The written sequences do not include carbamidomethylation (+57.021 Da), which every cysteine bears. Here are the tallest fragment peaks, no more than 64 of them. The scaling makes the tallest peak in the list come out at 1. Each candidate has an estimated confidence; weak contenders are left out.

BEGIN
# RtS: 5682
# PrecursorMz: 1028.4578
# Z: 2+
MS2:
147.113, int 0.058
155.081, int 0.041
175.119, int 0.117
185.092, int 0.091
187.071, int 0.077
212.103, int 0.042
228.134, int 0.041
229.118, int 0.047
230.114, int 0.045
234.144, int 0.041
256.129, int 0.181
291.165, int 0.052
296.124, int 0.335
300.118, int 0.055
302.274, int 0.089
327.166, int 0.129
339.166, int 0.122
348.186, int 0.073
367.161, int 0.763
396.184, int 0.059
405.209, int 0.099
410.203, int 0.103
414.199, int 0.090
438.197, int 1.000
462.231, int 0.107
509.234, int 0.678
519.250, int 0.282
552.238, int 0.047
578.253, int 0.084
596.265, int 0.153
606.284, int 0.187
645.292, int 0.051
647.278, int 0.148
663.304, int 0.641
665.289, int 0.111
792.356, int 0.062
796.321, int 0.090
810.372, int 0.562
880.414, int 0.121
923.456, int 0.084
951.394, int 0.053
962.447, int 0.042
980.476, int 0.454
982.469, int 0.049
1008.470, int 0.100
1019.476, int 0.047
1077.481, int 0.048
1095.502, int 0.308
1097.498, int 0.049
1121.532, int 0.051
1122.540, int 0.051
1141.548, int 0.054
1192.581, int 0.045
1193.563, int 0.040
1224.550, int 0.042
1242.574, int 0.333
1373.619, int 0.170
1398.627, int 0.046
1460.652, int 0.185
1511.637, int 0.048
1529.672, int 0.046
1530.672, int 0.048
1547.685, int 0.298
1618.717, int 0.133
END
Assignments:
147.113: y1 +K
234.144: y2 +S
291.165: y3 +G
348.186: y4 +G
405.209: y5 +G
462.231: y6 +G
519.250: y7 +G
606.284: y8 +S
663.304: y9 +G
810.372: y10 +F
923.456: y11 +L
980.476: y12 +G
1095.502: y13 +D
1242.574: y14 +F
1373.619: y15 +M
1460.652: y16 +S
1547.685: y17 +S
1618.717: y18 +A
296.124: b3 +[Gln->pyro-Glu]-QAP[Oxidation]
367.161: b4 +A
438.197: b5 +A
509.234: b6 +A
596.265: b7 +S
645.292: y9-H2O
792.356: y10-H2O
1224.550: y14-H2O
1529.672: y17-H2O
578.253: b7-H2O
665.289: b8-H2O
796.321: b9-H2O
155.081: a2
339.166: a4
410.203: a5
185.092: internal AP[Oxidation]
212.103: internal AAS-H2O
230.114: internal AAS
256.129: internal AP[Oxidation]A
327.166: internal AP[Oxidation]AA
414.199: internal P[Oxidation]AAAS
1530.672: y17-H2O+i
Interpretation: [Gln->pyro-Glu]-QAP[Oxidation]AAASSMFDGLFGSGGGGGSK - very high
Mods: cyclisation to pyroglutamate on the N-terminus and oxidation on P3; Molecular formula: C87H130N24O32S; Cleavages seen: 20 of 22; Neutral mass: 2054.901 Da; Order taken from the database: Q1-P3

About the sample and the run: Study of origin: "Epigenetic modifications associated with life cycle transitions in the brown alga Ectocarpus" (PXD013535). Derived from Ectocarpus siliculosus. The sample: strain: Ec32; material: histones from isolated nuclei; extract: acid-extracted histones, SDS-PAGE gel band, protease digest. The peptides result from digestion with trypsin. Setup: Q Exactive HF-X, HCD.